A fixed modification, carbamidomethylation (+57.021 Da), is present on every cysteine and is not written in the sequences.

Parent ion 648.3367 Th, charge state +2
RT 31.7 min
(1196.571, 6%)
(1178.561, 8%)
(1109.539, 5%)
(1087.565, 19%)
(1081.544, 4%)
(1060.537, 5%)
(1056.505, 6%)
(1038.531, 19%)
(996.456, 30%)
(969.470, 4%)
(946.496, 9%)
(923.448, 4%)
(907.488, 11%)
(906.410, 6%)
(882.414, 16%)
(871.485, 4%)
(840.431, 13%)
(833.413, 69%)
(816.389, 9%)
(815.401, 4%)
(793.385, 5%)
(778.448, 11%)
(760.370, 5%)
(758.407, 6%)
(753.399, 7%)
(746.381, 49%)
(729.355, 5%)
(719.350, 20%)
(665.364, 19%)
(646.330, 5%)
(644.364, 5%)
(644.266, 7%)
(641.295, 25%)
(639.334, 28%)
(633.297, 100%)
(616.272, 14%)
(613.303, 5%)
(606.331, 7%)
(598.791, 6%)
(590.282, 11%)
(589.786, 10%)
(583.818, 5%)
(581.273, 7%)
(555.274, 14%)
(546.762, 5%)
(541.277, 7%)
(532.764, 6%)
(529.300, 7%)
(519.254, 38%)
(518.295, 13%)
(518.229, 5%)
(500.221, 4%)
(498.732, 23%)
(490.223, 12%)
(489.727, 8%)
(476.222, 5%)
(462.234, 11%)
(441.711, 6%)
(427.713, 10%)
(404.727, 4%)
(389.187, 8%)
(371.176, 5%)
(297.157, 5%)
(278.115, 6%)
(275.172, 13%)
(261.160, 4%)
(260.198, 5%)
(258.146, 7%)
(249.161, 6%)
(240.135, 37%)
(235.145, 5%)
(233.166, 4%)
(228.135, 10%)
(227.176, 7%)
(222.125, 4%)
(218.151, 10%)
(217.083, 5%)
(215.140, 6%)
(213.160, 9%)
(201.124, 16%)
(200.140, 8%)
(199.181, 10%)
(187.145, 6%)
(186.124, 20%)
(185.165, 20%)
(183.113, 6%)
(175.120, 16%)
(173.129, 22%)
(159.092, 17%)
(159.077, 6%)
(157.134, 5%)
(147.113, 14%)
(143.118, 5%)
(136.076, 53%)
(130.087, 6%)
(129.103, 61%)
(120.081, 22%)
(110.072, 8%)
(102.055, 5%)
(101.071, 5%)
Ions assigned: y2 = 218.151; y3 = 275.172; y6 = 518.295; y7 = 665.364; y8 = 778.448; y9 = 907.488; y10 = 1038.531; y11++ = 583.818; b2 = 258.146; b3 = 389.187; b4 = 518.229; y2-H2O = 200.140; y2-NH3 = 201.124; b2-H2O = 240.135; b3-H2O = 371.176; b4-H2O = 500.221; b5-H2O = 613.303; b6-H2O = 760.370; a1 = 102.055; parent-H2O++ = 639.334; imm(F) = 120.081
Peptide: EKMELFGSVGKA (prob. 0.99)
Modified residues: none
Molecular formula: C57H94N14O18S
Theoretical neutral mass: 1294.6591 Da
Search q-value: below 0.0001
Looks chimeric with: TGFRQEYNLSINGGTER, charge 3, m/z 647.99; its peaks: b2 = 159.077; y1 = 175.120; y4 = 462.234; y5 = 519.254; y6 = 633.297; b6 = 719.350; y7 = 746.381; y8 = 833.413; b7 = 882.414; y9 = 946.496; b8 = 996.456; y10 = 1060.537; b9 = 1109.539; b10 = 1196.571

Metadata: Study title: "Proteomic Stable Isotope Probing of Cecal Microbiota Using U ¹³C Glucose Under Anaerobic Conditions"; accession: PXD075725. Experimental condition: organism: mouse cecal microbiota; treatment: 100% U-13C glucose labelling; medium: deoxygenated M9 medium with 0.3 g/L sodium thioglycolate; setting: anaerobic incubation. Digest: trypsin. Mass spectrometer: Orbitrap Fusion Lumos. Fragmentation method: HCD.